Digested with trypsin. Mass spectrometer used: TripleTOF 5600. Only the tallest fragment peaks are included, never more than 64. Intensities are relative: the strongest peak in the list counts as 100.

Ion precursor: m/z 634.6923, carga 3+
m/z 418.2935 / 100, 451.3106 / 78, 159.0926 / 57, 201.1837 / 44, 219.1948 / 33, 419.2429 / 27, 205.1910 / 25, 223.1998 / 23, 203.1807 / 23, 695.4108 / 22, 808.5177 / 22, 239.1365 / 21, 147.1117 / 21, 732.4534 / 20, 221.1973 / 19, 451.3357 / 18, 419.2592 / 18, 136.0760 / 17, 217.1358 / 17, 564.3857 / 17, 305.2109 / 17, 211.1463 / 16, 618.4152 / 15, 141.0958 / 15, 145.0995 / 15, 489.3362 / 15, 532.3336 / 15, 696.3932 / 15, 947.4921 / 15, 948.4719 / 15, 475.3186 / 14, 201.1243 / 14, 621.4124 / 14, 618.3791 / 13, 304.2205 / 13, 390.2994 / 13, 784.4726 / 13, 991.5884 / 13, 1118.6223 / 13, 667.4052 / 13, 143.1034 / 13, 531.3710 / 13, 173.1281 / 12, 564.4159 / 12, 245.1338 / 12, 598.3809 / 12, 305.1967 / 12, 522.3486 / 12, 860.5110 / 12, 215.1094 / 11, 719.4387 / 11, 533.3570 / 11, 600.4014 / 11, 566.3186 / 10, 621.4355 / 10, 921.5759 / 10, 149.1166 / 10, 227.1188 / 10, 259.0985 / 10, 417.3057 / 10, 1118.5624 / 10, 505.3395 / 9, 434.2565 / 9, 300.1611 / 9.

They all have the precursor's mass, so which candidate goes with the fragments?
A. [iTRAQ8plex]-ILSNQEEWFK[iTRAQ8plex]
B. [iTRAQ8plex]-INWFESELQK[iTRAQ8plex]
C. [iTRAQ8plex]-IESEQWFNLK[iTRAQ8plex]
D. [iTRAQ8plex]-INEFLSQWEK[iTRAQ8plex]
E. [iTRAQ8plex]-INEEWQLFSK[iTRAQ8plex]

The answer is [iTRAQ8plex]-ILSNQEEWFK[iTRAQ8plex], option A. The number of matched b and y ions is 8 for A, 3 for B, 2 for C, 3 for D and 3 for E.

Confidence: 99%
Marked peaks: {"imm W": 159.0926, "whole tag": 305.2109, "a1": 390.2994, "b1": 418.2935, "y1": 451.3106, "b2": 531.3710, "y2": 598.3809, "b3-H2O": 600.4014, "b3": 618.4152, "b4": 732.4534, "y3": 784.4726, "b5": 860.5110}